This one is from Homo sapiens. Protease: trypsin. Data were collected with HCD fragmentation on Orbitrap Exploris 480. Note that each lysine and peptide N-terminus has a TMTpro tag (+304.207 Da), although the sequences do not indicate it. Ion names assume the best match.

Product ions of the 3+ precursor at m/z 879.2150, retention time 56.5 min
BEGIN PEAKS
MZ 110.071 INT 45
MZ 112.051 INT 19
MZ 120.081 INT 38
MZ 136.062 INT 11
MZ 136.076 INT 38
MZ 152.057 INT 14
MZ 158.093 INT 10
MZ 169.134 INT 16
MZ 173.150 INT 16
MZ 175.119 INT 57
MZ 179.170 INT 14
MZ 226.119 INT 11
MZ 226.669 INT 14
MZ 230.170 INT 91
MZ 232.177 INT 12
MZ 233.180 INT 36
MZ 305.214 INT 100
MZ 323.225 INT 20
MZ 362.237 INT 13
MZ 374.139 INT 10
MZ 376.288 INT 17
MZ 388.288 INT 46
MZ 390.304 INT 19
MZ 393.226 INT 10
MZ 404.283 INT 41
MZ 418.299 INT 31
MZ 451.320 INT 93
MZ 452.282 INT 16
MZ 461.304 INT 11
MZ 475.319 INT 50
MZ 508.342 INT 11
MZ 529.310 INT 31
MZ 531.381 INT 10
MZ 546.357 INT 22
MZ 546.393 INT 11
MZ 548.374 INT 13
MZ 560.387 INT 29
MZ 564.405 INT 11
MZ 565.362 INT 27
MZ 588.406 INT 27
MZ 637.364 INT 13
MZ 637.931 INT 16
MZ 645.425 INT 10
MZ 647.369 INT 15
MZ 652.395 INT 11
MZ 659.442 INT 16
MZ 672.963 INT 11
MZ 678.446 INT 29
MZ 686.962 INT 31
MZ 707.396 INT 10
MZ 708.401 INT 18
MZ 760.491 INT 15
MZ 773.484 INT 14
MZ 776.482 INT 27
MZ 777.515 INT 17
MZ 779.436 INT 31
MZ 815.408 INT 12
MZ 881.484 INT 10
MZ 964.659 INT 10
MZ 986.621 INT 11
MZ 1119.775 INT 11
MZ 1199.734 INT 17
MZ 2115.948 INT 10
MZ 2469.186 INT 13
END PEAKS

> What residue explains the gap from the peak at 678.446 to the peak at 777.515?
The spacing of 99.069 matches valine (V), whose residue mass is 99.068.

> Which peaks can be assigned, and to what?
451.32: y1, 565.36: y2, 678.45: y3, 777.52: y4, 404.28: b1, 475.32: b2, 588.41: b3, 1119.78: b5, 560.39: b5++, 686.96: b8++, 760.49: y4-NH3, 1199.73: y8-CH4SO, 376.29: a1, 374.14: int(PM[+15.9949]E), 305.21: intact tag

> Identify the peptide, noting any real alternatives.
VAIVKPGVPM[+15.9949]EIVLNK - 0.99

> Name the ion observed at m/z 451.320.
m/z 451.320 is identified as y1, representing the last residue (K), charge 1+.

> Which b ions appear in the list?
b1, b2, b3, b5 and b8.

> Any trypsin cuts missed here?
None.

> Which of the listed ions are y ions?
y1, y2, y3 and y4.